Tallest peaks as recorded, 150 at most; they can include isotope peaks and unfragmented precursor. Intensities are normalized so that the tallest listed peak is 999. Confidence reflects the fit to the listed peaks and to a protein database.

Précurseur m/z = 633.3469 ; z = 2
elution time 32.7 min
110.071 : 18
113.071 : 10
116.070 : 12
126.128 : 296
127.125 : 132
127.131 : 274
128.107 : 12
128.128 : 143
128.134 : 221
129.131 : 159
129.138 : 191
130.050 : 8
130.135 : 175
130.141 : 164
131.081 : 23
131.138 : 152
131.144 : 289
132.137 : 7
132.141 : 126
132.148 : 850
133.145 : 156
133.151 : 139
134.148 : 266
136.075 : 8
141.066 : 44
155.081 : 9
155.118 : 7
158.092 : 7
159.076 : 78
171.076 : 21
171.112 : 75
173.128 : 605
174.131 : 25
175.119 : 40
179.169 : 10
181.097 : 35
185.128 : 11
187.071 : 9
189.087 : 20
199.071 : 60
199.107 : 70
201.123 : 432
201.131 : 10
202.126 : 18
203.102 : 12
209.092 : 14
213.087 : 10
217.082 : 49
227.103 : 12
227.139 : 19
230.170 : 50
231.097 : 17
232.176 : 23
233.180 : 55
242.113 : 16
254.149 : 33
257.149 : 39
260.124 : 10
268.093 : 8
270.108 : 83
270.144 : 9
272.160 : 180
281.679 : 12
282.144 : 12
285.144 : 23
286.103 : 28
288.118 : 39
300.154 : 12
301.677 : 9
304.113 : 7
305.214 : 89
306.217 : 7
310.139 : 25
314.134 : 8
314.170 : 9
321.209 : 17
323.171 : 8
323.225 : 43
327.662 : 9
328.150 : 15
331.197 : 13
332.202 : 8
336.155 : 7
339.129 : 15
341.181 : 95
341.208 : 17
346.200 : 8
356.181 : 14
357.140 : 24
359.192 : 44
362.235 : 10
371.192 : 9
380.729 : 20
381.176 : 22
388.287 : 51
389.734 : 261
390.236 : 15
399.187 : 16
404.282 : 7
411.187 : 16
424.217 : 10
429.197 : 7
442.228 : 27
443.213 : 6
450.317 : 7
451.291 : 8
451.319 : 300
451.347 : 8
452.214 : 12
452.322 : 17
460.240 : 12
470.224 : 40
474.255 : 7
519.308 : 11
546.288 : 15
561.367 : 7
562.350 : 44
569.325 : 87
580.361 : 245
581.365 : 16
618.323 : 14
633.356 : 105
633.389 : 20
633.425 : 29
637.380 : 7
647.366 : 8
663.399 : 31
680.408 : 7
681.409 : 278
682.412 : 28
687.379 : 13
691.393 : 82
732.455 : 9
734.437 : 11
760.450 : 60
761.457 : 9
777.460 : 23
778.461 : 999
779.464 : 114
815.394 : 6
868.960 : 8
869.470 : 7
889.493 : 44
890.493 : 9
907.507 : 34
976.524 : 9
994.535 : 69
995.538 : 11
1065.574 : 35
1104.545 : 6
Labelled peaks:
mz,ion
778.46,y4
132.15,tag reporter
173.13,a2
201.12,b2
451.32,y1
126.13,tag reporter
131.14,tag reporter
681.41,y3
127.13,tag reporter
134.15,tag reporter
389.73,y4^2+
580.36,y2
128.13,tag reporter
129.14,tag reporter
272.16,b3
130.14,tag reporter
130.14,tag reporter
129.13,tag reporter
133.15,tag reporter
131.14,tag reporter
128.13,tag reporter
133.15,tag reporter
127.13,tag reporter
132.14,tag reporter
779.46,y4 isotope
341.18,b4-H2O
305.21,whole tag
270.11,internal-ASE-H2O
159.08,internal-AS
171.11,internal-PT-CO
199.11,internal-PT
994.54,y6
199.07,internal-SE-H2O
760.45,y4-H2O
217.08,internal-SE
889.49,y5-H2O
359.19,b4
141.07,internal-AS-H2O
562.35,y2-H2O
470.22,b5-H2O
288.12,internal-ASE
1065.57,y7
181.10,internal-PT-H2O
907.51,y5
254.15,b3-H2O
663.40,y3-H2O
682.41,y3 isotope
310.14,internal-EPT-H2O
174.13,a2 isotope
131.08,internal-AS-CO
189.09,internal-SE-CO
380.73,y4-H2O^2+
202.13,b2 isotope
452.32,y1 isotope
231.10,internal-TE
581.37,y2 isotope
328.15,internal-EPT
390.24,y4^2+ isotope
209.09,internal-EP-H2O
331.20,a4
227.10,internal-EP
203.10,internal-TE-CO
185.13,internal-IA
995.54,y6 isotope
213.09,internal-TE-H2O
761.46,y4-H2O isotope
976.52,y6-H2O
890.49,y5-H2O isotope
314.13,internal-SEP
306.22,whole tag isotope
132.14,tag reporter
Best candidate: SIASEPTEK(tmtpro)
Probability: 0.99
Mods: a TMTpro tag on K9
Chemical formula: C48[13C]7H93N11[15N]2O20
Calculated mass: 1264.6835 Da
Explained intensity: 86%
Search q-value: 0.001
Source protein: Integrin alpha-1 (ITGA1, P56199)
Residues: 329-337

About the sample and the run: Biological source: Homo sapiens. Cleaved with trypsin. Acquisition details: instrument Orbitrap Exploris 480, fragmentation HCD.